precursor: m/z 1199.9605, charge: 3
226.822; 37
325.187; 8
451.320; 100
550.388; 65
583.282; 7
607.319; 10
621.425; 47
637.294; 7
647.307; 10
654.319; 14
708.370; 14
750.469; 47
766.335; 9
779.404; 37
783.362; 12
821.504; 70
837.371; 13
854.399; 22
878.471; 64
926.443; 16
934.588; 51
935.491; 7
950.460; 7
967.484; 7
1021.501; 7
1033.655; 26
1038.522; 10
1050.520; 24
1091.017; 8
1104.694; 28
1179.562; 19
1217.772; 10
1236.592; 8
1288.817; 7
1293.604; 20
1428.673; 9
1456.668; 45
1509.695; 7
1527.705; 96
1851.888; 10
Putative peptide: [+304.2071]-GMNTAVGDEGGYAPNLGSNAEALAVIAEAVK[+304.2071]
Match probability: 99%
Other contenders: none
Modifications: a TMTpro tag on the N-terminus and a TMTpro tag on K31 | Formula: C143[13C]14H255N37[15N]4O52S | Explained intensity: 82% | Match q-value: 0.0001
Fragment ions: y1 +K[+304.2071] (451.320), y2 +V (550.388), y3 +A (621.425), y4 +E (750.469), y5 +A (821.504), y6 +I (934.588), y7 +V (1033.655), y8 +A (1104.694), y9 +L (1217.772), y10 +A (1288.817), b3 +[+304.2071]-GMN (607.319), b4 +T (708.370), b5 +A (779.404), b6 +V (878.471), b7 +G (935.491), b8 +D (1050.520), b9 +E (1179.562), b10 +G (1236.592), b11 +G (1293.604), b12 +Y (1456.668), b13 +A (1527.705), b16 +PNL (1851.888), b13-H2O (1509.695), a12 (1428.673), int(PNL) (325.187), int(PNLGSN) (583.282)

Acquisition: Proteolysis: trypsin. The instrument was Orbitrap Fusion Lumos.